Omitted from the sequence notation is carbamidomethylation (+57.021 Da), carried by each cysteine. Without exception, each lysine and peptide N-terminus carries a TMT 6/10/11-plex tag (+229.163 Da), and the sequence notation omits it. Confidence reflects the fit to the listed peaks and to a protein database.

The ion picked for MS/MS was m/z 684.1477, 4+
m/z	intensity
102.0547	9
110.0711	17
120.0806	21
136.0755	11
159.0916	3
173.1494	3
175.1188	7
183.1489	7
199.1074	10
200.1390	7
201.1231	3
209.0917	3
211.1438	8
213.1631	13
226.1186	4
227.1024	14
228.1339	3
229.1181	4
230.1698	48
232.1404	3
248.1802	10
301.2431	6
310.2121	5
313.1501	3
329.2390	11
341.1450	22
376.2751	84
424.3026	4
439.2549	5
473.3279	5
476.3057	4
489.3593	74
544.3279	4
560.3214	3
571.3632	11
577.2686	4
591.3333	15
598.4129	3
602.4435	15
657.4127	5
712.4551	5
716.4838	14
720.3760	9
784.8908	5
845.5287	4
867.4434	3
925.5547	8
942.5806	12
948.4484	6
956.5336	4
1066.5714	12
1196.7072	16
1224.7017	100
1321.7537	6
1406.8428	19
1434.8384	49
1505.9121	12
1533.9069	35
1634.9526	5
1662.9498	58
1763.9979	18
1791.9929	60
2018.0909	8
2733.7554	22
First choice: VFDEFKPLVEEPQ[Deamidated]NLIK - 80%; or VFDEFKPLVEEPQN[Deamidated]LIK - 20%
The peaks do not settle the modification site.
Protein: Albumin (ALB, P02768)
Residues: 397-413
Organism: Homo sapiens
Interpreted peaks (top candidate):
ion	m/z
y(1)	376.2751
y(2)	489.3593
y(3)	602.4435
y(4)	716.4838
y(5)	845.5287
y(6)	942.5806
b(1)	329.2390
b(2)	476.3057
b(3)	591.3333
b(4)	720.3760
b(5)	867.4434
b(6)	1224.7017
b(7)	1321.7537
b(8)	1434.8384
b(9)	1533.9069
b(10)	1662.9498
b(11)	1791.9929
b(13)	2018.0909
b(14)++	1066.5714
y(6)-NH3	925.5547
a(1)	301.2431
a(6)	1196.7072
a(8)	1406.8428
a(9)	1505.9121
a(10)	1634.9526
a(11)	1763.9979
internal-PL-CO	183.1489
internal-EP-CO	199.1074
internal-NL-CO	200.1390
internal-VE-CO	201.1231
internal-EP-H2O	209.0917
internal-PL	211.1438
internal-EP	227.1024
internal-NL	228.1339
internal-VE	229.1181
internal-PLV	310.2121
internal-PQ[Deamidated]N	341.1450
internal-PLVE	439.2549
immonium E	102.0547
immonium F	120.0806
whole tag	230.1698

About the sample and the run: In terms of species, the sample is from Homo sapiens. Proteins were digested with trypsin. Spectra were acquired on Q Exactive HF-X. Where isotope peaks gave a fragment's charge, it was converted to its singly charged m/z.